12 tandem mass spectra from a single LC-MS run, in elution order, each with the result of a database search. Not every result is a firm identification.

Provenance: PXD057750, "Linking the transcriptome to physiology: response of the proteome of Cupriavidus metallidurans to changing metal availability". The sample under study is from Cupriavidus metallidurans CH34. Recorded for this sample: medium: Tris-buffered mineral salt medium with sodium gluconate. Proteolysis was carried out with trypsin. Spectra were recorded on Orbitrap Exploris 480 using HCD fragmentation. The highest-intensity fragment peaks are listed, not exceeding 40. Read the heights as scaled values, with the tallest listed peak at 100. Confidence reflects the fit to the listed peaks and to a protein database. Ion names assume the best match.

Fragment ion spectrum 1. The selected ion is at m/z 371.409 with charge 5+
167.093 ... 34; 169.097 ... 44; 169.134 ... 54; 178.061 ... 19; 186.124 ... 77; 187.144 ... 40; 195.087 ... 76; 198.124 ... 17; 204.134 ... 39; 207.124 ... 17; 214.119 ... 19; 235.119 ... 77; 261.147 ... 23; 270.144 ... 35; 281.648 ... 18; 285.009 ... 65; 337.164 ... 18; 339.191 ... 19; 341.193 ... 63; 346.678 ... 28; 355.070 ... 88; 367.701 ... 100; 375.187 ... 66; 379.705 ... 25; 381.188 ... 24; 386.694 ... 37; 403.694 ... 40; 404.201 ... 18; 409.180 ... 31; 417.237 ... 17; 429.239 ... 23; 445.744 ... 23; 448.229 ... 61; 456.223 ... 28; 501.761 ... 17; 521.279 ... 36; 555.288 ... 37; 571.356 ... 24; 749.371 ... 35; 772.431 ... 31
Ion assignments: y1 (204.13), y5 (571.36), y7 (772.43), b7++ (386.69), y1-H2O (186.12)
Proposed peptides:
- VGVNHHQIPVNSPKAAK[Carbamidomethyl]: 0.30
- VGVNHHQIPVNSPK[Carbamidomethyl]AAK: 0.10
- another sequence or form: 0.60
Observed mass: 1852.009 Da

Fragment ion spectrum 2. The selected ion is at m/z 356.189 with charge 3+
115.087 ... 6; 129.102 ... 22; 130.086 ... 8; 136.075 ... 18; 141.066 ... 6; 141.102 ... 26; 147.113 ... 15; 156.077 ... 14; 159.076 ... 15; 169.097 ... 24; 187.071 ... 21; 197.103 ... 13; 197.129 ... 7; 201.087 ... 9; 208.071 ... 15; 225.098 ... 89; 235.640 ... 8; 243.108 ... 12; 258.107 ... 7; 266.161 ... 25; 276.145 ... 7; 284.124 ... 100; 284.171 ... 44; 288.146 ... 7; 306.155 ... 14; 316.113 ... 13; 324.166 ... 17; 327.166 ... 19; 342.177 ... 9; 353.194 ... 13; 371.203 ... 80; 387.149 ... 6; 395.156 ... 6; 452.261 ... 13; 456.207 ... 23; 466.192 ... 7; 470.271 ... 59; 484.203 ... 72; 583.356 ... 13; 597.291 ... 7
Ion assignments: y1 (147.11), y2 (284.17), y3 (371.20), y4 (470.27), y4++ (235.64), y5 (583.36), b2 (169.10), b3 (284.12), b5 (484.20), b6 (597.29), y1-H2O (129.10), y1-NH3 (130.09), y2-H2O (266.16), y3-H2O (353.19), y4-H2O (452.26), b5-H2O (466.19), a2 (141.10), a5 (456.21), internal-AD-CO (159.08), internal-AD (187.07), internal-SH-CO (197.10), internal-AE (201.09), internal-SH (225.10), internal-ADA (258.11), internal-VSH-H2O (306.16), internal-DAE (316.11), internal-VSH (324.17), internal-ADAE (387.15)
Proposed peptides:
- PADAEIVSHK: 0.99
Formula: C46H75N13O16
Cleavages seen: 7 of 9
Protein: Proline--tRNA ligase (proS, Q1LIQ4)
Observed mass: 1065.545 Da

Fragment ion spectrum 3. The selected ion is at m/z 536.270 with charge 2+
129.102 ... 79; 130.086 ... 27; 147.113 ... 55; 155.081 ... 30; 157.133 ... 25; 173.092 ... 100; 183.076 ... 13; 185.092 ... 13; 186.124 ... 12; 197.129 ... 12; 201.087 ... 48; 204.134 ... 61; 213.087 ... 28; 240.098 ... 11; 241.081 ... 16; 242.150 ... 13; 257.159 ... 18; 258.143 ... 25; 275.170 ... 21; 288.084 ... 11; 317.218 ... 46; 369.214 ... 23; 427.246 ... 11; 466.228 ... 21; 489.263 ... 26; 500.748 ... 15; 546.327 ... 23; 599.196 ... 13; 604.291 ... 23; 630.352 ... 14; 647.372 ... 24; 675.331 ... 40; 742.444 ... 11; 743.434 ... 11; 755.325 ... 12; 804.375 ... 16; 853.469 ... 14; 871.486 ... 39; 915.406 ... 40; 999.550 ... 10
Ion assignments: y1 (147.11), y2 (204.13), y3 (317.22), y5 (489.26), y6 (604.29), y7 (675.33), y8 (804.38), y10++ (500.75), b8 (755.33), y1-H2O (129.10), y1-NH3 (130.09), y2-H2O (186.12), a2 (157.13), internal-DGD (288.08)
Proposed peptides:
- ALT[Dehydrated]EADGDLGK: 0.85
- another sequence or form: 0.15
Formula: C45H74N12O18
Cleavages seen: 8 of 10
Protein: Elongation factor Ts (tsf, Q1LNF7)
Observed mass: 1070.525 Da

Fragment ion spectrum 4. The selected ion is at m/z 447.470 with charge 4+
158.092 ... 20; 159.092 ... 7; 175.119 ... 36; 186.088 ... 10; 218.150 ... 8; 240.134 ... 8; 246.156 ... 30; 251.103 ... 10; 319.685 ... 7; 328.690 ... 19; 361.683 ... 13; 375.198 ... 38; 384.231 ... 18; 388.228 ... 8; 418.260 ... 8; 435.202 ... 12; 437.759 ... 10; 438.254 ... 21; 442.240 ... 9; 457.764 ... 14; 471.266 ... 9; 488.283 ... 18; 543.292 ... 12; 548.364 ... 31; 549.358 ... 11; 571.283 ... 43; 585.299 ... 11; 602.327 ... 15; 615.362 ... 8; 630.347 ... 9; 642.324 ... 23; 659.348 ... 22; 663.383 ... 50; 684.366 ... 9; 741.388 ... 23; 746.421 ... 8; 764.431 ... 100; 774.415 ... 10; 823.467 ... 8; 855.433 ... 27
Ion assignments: y2 (218.15), y6 (630.35), b5 (585.30), b6++ (361.68), b7++ (435.20), imm W (159.09)
Proposed peptides:
- IRGEEHM[Oxidation]WTPDSIAK via the M+1 peak: 0.75
- another sequence or form: 0.25
Observed mass: 1785.851 Da (M+1 peak)

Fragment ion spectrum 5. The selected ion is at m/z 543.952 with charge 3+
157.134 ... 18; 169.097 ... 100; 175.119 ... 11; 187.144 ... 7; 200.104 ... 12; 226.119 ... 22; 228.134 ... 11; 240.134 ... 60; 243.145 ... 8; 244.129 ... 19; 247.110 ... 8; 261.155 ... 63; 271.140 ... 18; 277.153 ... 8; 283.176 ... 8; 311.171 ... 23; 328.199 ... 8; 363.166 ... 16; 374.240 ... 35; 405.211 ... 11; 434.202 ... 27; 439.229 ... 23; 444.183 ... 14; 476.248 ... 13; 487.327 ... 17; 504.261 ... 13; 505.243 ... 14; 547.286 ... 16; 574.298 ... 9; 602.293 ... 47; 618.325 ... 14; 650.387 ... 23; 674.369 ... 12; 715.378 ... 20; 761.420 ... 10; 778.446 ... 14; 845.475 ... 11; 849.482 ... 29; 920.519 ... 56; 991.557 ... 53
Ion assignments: y2 (247.11), y4 (504.26), y6 (674.37), b6++ (311.17), a2 (157.13)
Proposed peptides:
- AIVEHAAYTGITRPM: 0.55
- another sequence or form: 0.45
Observed mass: 1628.834 Da

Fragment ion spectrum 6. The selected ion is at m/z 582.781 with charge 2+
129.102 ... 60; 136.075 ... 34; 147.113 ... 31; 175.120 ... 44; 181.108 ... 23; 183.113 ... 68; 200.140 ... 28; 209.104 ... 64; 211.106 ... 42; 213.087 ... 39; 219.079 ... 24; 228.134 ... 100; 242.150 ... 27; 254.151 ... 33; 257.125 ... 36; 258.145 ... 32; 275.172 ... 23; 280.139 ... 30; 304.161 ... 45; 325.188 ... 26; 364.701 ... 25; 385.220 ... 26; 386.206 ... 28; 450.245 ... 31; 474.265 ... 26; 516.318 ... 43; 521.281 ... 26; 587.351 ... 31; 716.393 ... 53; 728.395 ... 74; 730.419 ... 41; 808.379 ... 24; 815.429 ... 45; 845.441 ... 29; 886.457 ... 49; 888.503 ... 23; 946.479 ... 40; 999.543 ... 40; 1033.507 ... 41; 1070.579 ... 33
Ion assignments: y1 (175.12), y4 (474.27), y5 (587.35), y6 (716.39), y7 (845.44), y8 (946.48), y9 (1033.51), b2 (219.08)
Proposed peptides:
- MSTEELDALR: 0.99
Formula: C47H81N13O19S
Cleavages seen: 7 of 9
Protein: Glutamate--tRNA ligase (gltX, Q1LLF7)
Observed mass: 1163.547 Da

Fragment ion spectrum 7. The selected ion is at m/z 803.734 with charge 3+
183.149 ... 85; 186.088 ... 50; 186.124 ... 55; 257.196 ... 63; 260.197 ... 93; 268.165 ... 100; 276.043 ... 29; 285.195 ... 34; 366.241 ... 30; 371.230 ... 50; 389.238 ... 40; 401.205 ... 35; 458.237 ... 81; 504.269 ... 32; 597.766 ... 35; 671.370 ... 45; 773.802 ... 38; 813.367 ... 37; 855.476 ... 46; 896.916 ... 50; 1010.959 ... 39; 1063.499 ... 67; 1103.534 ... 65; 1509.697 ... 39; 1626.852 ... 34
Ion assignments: y2 (260.20), y3 (389.24), y4 (504.27), y10 (1103.53), y15++ (813.37), b2 (285.20), b6 (671.37), b17++ (896.92), y3-H2O (371.23), b2-NH3 (268.17), a2 (257.20), internal-AN (186.09), internal-ESAI (401.21)
Proposed peptides:
- K[Carbamidomethyl]VVESAIANAEHNEGADIDELK: 0.30
- [Carbamidomethyl]-KVVESAIANAEHNEGADIDELK: 0.10
- another sequence or form: 0.60
Observed mass: 2408.180 Da

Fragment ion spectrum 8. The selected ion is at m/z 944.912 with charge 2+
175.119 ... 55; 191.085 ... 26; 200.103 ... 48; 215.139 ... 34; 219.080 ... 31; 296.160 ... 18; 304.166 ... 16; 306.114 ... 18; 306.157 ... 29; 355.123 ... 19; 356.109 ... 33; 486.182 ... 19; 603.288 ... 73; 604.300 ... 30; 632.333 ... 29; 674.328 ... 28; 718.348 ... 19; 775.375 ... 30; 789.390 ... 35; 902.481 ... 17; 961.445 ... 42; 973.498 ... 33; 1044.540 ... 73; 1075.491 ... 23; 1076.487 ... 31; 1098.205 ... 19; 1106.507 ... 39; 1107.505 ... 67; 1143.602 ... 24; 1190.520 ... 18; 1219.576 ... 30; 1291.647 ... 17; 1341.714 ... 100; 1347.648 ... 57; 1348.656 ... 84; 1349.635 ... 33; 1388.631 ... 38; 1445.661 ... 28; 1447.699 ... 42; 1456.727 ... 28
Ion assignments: y1 (175.12), y2 (306.16), y5 (603.29), y6 (674.33), y7 (775.38), y8 (961.45), y9 (1076.49), y10 (1190.52), y12 (1388.63), y13 (1445.66), b3-H2O (355.12), b3-NH3 (356.11)
Proposed peptides:
- QEDAGPTNN[Deamidated]WTAPAEMR: 0.70
- QEDAGPTN[Deamidated]NWTAPAEMR: 0.30
Protein: Phosphoenolpyruvate carboxykinase [GTP] (pckG, Q1LHC7)
Observed mass: 1887.809 Da

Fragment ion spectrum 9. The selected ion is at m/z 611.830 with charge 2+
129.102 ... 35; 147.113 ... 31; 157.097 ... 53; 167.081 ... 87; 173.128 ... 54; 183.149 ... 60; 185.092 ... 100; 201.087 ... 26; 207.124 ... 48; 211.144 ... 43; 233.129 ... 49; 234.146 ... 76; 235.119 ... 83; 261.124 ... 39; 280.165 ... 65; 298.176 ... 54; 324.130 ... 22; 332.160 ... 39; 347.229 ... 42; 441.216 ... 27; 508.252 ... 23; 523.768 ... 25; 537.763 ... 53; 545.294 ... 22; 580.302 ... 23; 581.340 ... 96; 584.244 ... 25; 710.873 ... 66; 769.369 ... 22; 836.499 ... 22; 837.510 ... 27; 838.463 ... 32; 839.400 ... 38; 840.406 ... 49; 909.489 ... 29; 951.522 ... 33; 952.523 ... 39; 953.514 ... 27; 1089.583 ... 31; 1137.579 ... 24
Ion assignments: y7 (838.46), y8 (909.49), b2 (201.09)
Proposed peptides:
- EALADVVHNVR: 0.50
- another sequence or form: 0.50
Observed mass: 1221.645 Da

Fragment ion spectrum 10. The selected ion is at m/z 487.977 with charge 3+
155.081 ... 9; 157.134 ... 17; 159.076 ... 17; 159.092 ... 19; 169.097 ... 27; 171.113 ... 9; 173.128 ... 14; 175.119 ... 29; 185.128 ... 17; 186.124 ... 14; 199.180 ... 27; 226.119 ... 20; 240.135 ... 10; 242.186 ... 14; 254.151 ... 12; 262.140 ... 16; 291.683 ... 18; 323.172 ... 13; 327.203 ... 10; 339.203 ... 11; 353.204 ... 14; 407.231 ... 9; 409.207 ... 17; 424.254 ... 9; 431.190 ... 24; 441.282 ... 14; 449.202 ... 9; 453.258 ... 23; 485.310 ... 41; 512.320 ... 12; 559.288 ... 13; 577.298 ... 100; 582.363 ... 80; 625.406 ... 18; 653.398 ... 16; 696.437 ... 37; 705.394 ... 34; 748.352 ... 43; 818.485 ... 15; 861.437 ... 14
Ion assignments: y4 (485.31), y5 (582.36), y5++ (291.68), y6 (653.40), y6++ (327.20), b2 (185.13), b4 (441.28), b6 (625.41), b7 (696.44), y2-H2O (242.19), b4-NH3 (424.25), a2 (157.13), internal-PPQ (323.17), internal-PQL (339.20)
Proposed peptides:
- LAK[Carbamidomethyl]ALAALAPPQLK: 0.45
- [Carbamidomethyl]-LAKALAALAPPQLK: 0.30
- another sequence or form: 0.25
Observed mass: 1460.909 Da

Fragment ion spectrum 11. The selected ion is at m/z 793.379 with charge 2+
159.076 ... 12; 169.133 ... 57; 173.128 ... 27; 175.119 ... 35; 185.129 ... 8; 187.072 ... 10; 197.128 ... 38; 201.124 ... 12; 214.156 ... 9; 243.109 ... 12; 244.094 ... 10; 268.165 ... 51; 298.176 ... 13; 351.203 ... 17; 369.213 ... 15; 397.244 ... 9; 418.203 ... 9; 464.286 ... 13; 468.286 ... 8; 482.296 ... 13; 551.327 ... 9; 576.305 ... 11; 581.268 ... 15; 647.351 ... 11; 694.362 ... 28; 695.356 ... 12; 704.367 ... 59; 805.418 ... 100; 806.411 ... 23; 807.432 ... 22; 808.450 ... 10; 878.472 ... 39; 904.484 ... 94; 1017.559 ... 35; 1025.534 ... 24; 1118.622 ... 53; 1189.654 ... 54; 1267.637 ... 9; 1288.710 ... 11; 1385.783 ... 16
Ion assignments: y1 (175.12), y3 (418.20), y4 (581.27), y5 (694.36), y6 (807.43), y7 (878.47), y8 (1025.53), y10 (1267.64), b2 (187.07), a2 (159.08)
Proposed peptides:
- DAMNQFAILYQDR via the M+1 peak: 0.99
Formula: C69H105N19O22S
Cleavages seen: 9 of 12
Protein: Mutator family transposase (tnpA, Q1LL29)
Observed mass: 1584.743 Da (M+1 peak)

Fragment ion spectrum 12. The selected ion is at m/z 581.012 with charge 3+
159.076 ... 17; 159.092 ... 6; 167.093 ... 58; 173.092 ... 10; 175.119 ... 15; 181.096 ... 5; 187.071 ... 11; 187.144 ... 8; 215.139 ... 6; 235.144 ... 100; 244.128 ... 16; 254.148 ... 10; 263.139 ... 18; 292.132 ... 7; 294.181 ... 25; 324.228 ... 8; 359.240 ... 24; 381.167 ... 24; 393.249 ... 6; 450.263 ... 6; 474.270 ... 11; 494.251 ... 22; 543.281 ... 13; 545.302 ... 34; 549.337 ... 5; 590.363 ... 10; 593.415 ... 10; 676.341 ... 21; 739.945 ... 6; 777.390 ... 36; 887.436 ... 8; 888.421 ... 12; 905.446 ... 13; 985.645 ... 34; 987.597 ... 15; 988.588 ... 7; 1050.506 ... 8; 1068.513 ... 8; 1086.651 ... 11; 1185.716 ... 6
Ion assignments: y2 (294.18), y3 (393.25), y5 (549.34), y9 (985.65), y10++ (590.36), y12++ (739.95), b2 (263.14), a2 (235.14), internal-PIL (324.23), internal-IWH[Carbamidomethyl] (494.25), imm W (159.09)
Proposed peptides:
- YVIWH[Carbamidomethyl]PILLGVVFK: 0.40
- another sequence or form: 0.60
Observed mass: 1740.014 Da